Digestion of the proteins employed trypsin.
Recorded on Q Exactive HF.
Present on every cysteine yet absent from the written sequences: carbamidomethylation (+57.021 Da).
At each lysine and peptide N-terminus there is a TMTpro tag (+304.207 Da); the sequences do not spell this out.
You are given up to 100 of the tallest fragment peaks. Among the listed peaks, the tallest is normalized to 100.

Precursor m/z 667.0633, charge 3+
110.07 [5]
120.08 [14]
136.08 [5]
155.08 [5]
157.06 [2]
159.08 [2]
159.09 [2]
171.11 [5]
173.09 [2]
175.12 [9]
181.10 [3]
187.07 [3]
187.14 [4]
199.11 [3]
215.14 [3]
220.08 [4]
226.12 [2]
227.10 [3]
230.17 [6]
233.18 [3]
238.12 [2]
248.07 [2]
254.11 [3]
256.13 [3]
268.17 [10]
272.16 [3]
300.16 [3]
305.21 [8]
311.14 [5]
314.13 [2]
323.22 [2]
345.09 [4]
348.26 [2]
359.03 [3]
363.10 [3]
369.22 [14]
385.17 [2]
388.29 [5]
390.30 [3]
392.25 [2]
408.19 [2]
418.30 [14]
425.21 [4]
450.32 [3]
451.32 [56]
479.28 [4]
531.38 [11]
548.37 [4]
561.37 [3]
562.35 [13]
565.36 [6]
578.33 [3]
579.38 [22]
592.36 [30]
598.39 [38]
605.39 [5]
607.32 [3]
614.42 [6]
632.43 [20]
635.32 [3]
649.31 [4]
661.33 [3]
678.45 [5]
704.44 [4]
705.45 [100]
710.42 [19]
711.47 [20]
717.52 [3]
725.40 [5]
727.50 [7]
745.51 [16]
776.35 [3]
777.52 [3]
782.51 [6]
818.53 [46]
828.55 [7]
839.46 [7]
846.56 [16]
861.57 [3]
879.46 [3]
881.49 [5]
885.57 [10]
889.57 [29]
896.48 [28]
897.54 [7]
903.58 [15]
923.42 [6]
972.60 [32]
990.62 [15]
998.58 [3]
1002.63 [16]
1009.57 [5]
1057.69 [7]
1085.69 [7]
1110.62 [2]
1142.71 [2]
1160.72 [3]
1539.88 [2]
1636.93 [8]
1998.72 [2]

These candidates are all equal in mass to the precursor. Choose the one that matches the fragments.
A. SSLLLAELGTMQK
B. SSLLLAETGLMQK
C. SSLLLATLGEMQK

Pick C, SSLLLATLGEMQK.

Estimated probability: 99%
Labelled peaks: internal-AT-H2O = 155.08 | internal-GE-CO = 159.08 | internal-LG = 171.11 | internal-AT = 173.09 | internal-GE = 187.07 | internal-TL-CO = 187.14 | internal-TL = 215.14 | internal-TLG = 272.16 | internal-LGE = 300.16 | tag ion = 305.21 | b1 = 392.25 | y1 = 451.32 | b2 = 479.28 | y2-H2O = 561.37 | y2-NH3 = 562.35 | y2 = 579.38 | b3 = 592.36 | b4 = 705.45 | y3 = 710.42 | b5 = 818.53 | y4 = 839.46 | a6 = 861.57 | y5-NH3 = 879.46 | b6 = 889.57 | y5 = 896.48 | b7-H2O = 972.60 | b7 = 990.62 | y6 = 1009.57 | b8-H2O = 1085.69 | y7 = 1110.62 | b9-H2O = 1142.71 | b9 = 1160.72